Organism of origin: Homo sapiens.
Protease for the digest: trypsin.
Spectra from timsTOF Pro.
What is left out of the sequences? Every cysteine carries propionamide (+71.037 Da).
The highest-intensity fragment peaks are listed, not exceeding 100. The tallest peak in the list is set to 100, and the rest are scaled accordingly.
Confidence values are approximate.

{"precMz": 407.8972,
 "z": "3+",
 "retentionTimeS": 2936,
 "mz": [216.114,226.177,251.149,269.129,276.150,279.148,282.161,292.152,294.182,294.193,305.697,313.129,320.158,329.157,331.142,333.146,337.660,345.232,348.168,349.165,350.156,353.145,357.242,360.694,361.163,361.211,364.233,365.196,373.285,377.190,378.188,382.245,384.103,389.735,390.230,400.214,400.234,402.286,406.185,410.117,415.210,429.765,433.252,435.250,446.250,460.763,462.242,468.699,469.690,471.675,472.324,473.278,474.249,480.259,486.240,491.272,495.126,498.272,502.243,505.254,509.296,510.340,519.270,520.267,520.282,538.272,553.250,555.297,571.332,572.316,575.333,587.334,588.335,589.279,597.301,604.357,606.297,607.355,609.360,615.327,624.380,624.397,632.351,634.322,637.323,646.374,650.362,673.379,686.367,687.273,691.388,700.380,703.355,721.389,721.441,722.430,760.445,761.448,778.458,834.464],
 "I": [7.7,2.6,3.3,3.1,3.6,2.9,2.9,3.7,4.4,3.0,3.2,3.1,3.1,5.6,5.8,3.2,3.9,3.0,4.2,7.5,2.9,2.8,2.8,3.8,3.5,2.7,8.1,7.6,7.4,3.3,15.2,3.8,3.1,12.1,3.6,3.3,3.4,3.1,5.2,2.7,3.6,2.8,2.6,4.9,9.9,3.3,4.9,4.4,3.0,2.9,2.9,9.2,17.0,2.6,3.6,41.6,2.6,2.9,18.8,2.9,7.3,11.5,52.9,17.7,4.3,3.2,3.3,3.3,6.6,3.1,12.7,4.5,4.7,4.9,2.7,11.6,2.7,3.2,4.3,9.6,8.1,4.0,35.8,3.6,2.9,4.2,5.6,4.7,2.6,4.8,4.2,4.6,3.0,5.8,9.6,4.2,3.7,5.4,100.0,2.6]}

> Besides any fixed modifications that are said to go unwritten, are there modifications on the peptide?
No.

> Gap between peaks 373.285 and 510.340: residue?
Peak-to-peak difference 137.055; matches histidine (H), residue mass 137.059.

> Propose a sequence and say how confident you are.
GWSIGPNHLIK
P(correct): 0.99

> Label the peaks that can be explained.
- 373.285: y3 +LIK
- 510.340: y4 +H
- 624.380: y5 +N
- 721.441: y6 +P
- 778.458: y7 +G
- 389.735: y7²⁺
- 331.142: b3 +GWS
- 607.355: y5-NH3
- 761.448: y7-NH3
- 313.129: b3-H2O
- 216.114: a2
- 349.165: int PNH
- 365.196: int NHL
- 406.185: int GPNH
- 575.333: int PNHLI

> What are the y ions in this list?
y3, y4, y5, y6 and y7.